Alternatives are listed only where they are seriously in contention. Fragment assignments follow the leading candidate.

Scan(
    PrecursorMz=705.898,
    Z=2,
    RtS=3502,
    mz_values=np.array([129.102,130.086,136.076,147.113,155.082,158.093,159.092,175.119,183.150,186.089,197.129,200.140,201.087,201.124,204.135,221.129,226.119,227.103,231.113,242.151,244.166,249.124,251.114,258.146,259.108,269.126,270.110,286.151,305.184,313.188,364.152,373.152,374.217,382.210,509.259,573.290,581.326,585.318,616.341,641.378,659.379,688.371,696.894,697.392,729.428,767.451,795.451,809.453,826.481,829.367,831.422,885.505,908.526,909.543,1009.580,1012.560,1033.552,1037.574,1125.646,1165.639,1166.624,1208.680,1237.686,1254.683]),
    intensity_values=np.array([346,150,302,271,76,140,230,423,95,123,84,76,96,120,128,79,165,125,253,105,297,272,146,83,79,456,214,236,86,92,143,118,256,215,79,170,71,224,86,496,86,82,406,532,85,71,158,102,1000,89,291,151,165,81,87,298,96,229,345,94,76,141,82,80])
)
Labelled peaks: 175.119 -> y1 +R, 374.217 -> y3 +QA, 616.341 -> y5 +LE, 729.428 -> y6 +L, 826.481 -> y7 +P, 1012.560 -> y8 +W, 1125.646 -> y9 +L, 641.378 -> y10^2 +R, 286.151 -> b2 +ER, 585.318 -> b4 +LW, 795.451 -> b6 +PL, 908.526 -> b7 +L, 1037.574 -> b8 +E, 1165.639 -> b9 +Q, 158.093 -> y1-17, 809.453 -> y7-17, 269.126 -> b2-17, 382.210 -> b3-17, 1009.580 -> a8, 696.894 -> parent-18^2, 697.392 -> parent-17^2, 581.326 -> internal-PLLEQ, 159.092 -> W immonium
First choice: ERLWPLLEQAR
Match probability: 99%
Calculated monoisotopic mass: 1409.7779 Da
Explained intensity: 53%
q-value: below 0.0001
Protein: Apolipoprotein E (APOE, Q7M2U7)
Position in protein: 209-219
Observed mass: 1409.781 Da

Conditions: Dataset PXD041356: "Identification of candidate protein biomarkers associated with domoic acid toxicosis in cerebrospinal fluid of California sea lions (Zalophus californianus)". Taxon: Zalophus californianus. Proteomics of cerebrospinal fluid from stranded California sea lions to find candidate biomarkers of domoic acid toxicosis. Animals were grouped as acute toxicosis (n=8), chronic toxicosis (n=19) or no toxicosis (n=13), with 40 post-mortem CSF samples analysed label-free. Conditions of this sample: material: cerebrospinal fluid; setting: stranded animals in rehabilitation, collected post-mortem. Digested with trypsin. Measurements were performed with Orbitrap Fusion Lumos as the instrument.